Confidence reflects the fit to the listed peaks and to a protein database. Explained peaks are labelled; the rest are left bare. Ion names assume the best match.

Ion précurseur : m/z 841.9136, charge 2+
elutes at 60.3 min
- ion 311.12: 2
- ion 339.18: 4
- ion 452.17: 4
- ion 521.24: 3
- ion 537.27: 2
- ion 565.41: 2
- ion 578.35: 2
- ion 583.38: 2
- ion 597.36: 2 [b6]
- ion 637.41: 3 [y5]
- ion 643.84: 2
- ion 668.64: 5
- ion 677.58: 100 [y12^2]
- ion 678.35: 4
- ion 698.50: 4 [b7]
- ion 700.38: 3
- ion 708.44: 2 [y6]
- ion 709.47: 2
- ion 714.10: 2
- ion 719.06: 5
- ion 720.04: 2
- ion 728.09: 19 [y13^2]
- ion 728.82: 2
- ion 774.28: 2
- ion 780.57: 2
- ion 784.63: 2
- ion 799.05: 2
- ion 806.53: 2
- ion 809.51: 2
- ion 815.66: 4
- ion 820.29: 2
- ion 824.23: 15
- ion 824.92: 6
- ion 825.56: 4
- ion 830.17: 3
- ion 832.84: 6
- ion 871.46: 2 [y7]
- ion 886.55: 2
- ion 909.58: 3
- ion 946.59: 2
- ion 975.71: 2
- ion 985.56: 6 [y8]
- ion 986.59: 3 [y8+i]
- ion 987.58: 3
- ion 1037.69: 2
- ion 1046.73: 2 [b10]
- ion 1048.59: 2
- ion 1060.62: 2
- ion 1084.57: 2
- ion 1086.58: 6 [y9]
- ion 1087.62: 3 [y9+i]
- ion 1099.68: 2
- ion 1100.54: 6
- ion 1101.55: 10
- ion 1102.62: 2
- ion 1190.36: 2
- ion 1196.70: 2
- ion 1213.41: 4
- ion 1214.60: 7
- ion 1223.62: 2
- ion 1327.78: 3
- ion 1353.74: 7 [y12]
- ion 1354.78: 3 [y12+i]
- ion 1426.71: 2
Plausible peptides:
  DLTPGLTNYANFSNR - 0.99
Modified residues: none | Mass error: +3.9 ppm | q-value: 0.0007 | Organism: Butyrivibrio fibrisolvens | Stretches of unproven order: D1-L2, P4-L6, N11-R15

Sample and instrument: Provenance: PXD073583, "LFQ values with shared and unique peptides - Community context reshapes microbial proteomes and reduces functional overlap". Recorded for this sample: medium: YCFA medium. Digest: trypsin. Fragmentation mode: CID. Fragment m/z values are accurate only to about 0.5.